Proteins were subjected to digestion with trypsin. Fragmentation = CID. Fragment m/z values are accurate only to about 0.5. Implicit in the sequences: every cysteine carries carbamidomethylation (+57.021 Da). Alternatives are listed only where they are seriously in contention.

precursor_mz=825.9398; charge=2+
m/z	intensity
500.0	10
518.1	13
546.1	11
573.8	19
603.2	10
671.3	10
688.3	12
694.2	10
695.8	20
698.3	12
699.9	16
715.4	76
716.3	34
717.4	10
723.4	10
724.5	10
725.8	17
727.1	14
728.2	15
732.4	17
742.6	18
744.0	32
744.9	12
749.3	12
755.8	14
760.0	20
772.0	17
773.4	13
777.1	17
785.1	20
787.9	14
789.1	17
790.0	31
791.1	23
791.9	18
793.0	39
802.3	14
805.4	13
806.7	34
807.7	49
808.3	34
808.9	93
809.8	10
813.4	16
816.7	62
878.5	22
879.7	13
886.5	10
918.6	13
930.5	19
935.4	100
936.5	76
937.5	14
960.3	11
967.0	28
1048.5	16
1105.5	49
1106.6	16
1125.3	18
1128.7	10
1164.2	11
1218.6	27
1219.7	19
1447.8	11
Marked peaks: 715.4 (y7), 878.5 (y8), 935.4 (y9), 1048.5 (y10), 1105.5 (y11), 1218.6 (y12), 546.1 (b5), 603.2 (b6), 773.4 (b8), 1447.8 (b14), 688.3 (a7), 698.3 (b7-18 or y7-17), 816.7 (precursor-18^2), 1106.6 (y11 M+1), 1219.7 (y12 M+1)
Top candidate: FDGILGLGYPDISVGK (90%)
Modified residues: none | Calculated monoisotopic mass: 1649.8665 Da | Precursor error: -0.9 ppm | Bond coverage: 7 of 15 | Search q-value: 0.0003 | Observed mass: 1649.865 Da